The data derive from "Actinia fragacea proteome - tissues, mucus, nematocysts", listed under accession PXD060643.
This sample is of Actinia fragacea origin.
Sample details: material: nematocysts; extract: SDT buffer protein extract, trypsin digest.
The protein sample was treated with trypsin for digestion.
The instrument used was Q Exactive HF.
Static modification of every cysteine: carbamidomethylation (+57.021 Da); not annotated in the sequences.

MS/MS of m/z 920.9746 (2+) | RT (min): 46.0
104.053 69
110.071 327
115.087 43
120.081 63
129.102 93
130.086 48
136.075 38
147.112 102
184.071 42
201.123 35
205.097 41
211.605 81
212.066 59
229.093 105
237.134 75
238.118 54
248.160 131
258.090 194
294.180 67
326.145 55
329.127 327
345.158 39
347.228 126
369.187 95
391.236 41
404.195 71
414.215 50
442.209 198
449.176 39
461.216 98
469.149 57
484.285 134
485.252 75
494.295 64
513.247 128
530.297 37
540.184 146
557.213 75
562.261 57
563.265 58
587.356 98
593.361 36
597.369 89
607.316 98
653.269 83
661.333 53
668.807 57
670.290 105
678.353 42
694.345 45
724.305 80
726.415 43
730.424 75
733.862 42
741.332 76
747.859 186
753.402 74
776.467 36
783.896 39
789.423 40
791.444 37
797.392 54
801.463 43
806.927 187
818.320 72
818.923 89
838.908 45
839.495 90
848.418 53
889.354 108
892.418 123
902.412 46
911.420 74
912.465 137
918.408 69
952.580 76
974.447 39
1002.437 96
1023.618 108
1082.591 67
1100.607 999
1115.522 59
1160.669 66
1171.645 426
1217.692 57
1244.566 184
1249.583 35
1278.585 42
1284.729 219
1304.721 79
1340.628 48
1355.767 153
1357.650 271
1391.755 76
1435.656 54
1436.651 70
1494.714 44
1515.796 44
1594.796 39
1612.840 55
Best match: GFMNSSGHAILEIHVTK
Estimated confidence: 0.99
Mods: none
Elemental formula: C81H129N23O24S
Monoisotopic mass: 1839.9302 Da
Error: +2.4 ppm
Observed mass: 1839.935 Da
Assigned peaks: 104.053 imm(M), 110.071 imm(H), 120.081 imm(F), 129.102 y1-H2O, 130.086 y1-NH3, 147.112 y1, 205.097 b2, 248.160 y2, 347.228 y3, 484.285 y4, 597.369 y5, 726.415 y6, 747.859 b14++, 753.402 y14++, 797.392 b15++, 818.320 b8, 818.923 y15++, 838.908 b16-H2O++, 839.495 y7, 889.354 b9, 912.465 prec-NH3++, 952.580 y8, 974.447 a10, 1002.437 b10, 1023.618 y9, 1115.522 b11, 1160.669 y10, 1217.692 y11, 1244.566 b12, 1304.721 y12, 1340.628 b13-NH3, 1357.650 b13, 1391.755 y13, 1494.714 b14